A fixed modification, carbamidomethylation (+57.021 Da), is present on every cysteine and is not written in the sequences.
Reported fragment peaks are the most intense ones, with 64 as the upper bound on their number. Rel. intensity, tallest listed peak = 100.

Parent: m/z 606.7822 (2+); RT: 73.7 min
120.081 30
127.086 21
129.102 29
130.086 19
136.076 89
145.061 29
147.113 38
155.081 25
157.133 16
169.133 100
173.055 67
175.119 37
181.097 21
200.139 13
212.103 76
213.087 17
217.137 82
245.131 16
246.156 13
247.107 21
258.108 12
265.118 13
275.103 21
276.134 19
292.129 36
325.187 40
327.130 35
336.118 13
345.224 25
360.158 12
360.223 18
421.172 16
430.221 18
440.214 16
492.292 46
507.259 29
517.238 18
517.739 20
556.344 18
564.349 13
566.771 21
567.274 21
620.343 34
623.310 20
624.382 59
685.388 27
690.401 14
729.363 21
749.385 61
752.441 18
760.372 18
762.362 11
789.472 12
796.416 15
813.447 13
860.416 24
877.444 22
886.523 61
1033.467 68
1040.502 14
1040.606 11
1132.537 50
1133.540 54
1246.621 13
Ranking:
1. [Carbamyl]-EYQELM[Oxidation]NVK | 90%
Chemical formula: C51H81N13O19S
Theoretical neutral mass: 1211.5492 Da
Error: +0.5 ppm
Explained intensity: 31%
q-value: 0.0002
Measured neutral mass: 1211.550 Da
Residues the ladder does not order: N7-V8
Ion assignments: 129.102: y1-H2O, 130.086: y1-NH3, 136.076: imm Y, 145.061: a1, 147.113: y1, 173.055: b1, 336.118: b2, 360.223: y3, 421.172: YQE internal, 430.221: y7-H2O++, 507.259: y4, 556.344: y5-CH4SO, 620.343: y5, 685.388: y6-CH4SO, 749.385: y6, 813.447: y7-CH4SO, 860.416: y7-NH3, 877.444: y7, 1040.502: y8

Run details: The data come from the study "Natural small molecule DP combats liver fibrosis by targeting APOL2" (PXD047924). Species sampled: Homo sapiens. Conditions of this sample: strain: LX-2; material: hepatic stellate cells (live-cell labeling); comparison: 10 µM DP-PT probe versus no-probe control. The enzyme used for digestion was trypsin. Instrument and fragmentation method: Q Exactive, HCD.